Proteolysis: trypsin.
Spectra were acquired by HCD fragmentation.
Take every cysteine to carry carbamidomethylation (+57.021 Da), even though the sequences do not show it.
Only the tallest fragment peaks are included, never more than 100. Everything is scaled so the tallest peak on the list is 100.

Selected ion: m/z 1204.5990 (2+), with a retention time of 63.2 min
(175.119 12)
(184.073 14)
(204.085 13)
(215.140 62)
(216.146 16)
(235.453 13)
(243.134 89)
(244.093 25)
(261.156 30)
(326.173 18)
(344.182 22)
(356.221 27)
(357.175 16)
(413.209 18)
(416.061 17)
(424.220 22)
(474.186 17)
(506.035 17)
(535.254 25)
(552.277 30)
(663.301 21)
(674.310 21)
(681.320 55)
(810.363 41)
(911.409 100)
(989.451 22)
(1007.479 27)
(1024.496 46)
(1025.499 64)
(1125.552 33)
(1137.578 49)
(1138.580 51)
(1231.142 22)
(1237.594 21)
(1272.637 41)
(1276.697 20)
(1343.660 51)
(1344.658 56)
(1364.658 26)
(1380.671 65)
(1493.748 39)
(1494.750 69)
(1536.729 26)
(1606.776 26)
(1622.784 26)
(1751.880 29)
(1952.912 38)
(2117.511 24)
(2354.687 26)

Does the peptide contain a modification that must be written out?
No modifications to list.

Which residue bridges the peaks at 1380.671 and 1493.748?
Gap: 113.077 | Match: leucine or isoleucine (L/I) | Residue mass: 113.084

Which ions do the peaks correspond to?
261.156 -> y2+ +NK | 424.220 -> y3+ +Y | 552.277 -> y4+ +Q | 681.320 -> y5+ +E | 810.363 -> y6+ +E | 911.409 -> y7+ +T | 1024.496 -> y8+ +L | 1137.578 -> y9+ +L | 1380.671 -> y11+ +NE | 1493.748 -> y12+ +L | 243.134 -> b2+ +LE | 356.221 -> b3+ +I | 535.254 -> y4-NH3+ | 1125.552 -> b10-NH3+ | 215.140 -> a2+ | 244.093 -> internal NE | 326.173 -> internal EIT-H2O | 344.182 -> internal EIT | 357.175 -> internal LNE | 1138.580 -> y9+ 13C | 1494.750 -> y12+ 13C

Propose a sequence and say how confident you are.
LEITSNEQLNELLTEEQYNK (confidence 99%)

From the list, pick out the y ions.
y2, y3, y4, y5, y6, y7, y8, y9, y11 and y12.